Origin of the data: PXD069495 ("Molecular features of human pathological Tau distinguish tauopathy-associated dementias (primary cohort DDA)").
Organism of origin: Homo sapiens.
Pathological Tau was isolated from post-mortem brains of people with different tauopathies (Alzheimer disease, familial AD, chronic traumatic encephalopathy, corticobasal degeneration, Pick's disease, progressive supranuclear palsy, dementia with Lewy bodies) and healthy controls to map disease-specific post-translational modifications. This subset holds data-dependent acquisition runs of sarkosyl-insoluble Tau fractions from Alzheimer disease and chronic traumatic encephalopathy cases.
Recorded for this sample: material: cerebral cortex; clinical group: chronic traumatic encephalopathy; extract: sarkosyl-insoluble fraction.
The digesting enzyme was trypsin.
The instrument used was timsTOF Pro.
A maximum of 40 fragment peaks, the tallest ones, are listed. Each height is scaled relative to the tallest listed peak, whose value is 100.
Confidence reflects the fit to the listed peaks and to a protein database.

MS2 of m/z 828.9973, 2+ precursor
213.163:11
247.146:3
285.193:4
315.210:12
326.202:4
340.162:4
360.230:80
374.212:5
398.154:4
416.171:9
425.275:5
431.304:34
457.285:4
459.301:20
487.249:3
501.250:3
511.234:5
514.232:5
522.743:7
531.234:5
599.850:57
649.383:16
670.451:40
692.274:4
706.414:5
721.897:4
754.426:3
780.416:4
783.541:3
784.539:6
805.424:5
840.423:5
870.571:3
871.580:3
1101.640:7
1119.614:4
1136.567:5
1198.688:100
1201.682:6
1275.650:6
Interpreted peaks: 670.451: y6; 783.541: y7 +I; 870.571: y8 +S; 1101.640: y10 +GC[Propionamide]; 1198.688: y11 +P; 599.850: y11 2+; 649.383: y12 2+ +V; 213.163: b2 +IV; 360.230: b3 +F; 459.301: b4 +V; 431.304: a4; 247.146: int. VF; 425.275: int. IPLT; 871.580: y8 13C
Putative IDs:
1. IVFVPGC[Propionamide]SIPLTIVK [near certain, 99%]
Mods: propionamide on C7; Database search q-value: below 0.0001; From protein: Arginine--tRNA ligase, cytoplasmic (RARS1, P54136); Organism: Homo sapiens; Measured neutral mass: 1655.980 Da